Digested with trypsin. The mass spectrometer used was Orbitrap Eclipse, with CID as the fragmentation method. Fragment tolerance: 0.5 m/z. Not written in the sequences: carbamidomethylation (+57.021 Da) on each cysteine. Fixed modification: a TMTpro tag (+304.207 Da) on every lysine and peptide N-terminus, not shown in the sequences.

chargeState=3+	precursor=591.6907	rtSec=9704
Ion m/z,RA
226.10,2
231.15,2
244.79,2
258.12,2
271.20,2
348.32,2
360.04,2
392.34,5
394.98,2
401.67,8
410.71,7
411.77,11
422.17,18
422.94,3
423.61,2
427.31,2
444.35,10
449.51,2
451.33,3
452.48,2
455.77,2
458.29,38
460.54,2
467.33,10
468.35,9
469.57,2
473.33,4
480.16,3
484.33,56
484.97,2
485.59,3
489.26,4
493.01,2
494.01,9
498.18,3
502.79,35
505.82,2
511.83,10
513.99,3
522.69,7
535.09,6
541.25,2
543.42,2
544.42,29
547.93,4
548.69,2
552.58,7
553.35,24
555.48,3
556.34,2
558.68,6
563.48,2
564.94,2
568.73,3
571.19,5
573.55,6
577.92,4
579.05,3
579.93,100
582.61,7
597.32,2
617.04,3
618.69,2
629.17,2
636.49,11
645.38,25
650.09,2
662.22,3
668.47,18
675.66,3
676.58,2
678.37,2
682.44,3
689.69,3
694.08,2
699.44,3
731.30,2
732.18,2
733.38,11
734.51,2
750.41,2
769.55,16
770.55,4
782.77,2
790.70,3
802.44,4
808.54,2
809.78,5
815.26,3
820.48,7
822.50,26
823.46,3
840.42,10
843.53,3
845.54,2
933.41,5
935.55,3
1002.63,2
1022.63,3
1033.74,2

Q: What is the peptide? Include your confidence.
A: SPPFSLATALPVLR (almost certain, 99%)

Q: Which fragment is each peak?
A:
mz,ion
271.20,y2-NH3
392.34,b1
411.77,y8-H2O²⁺
467.33,y4-NH3 or b6²⁺
484.33,y4
489.26,b2
494.01,b7-H2O²⁺
502.79,b7²⁺
511.83,y10-H2O²⁺
544.42,b8-H2O²⁺
553.35,b8²⁺
579.93,b9-H2O²⁺
636.49,b10-H2O²⁺
645.38,b10²⁺
668.47,y6
733.38,b4
734.51,b4 M+1
769.55,y7
770.55,y7 M+1
802.44,b5-H2O
820.48,b5
822.50,y8-H2O
823.46,y8-H2O M+1
840.42,y8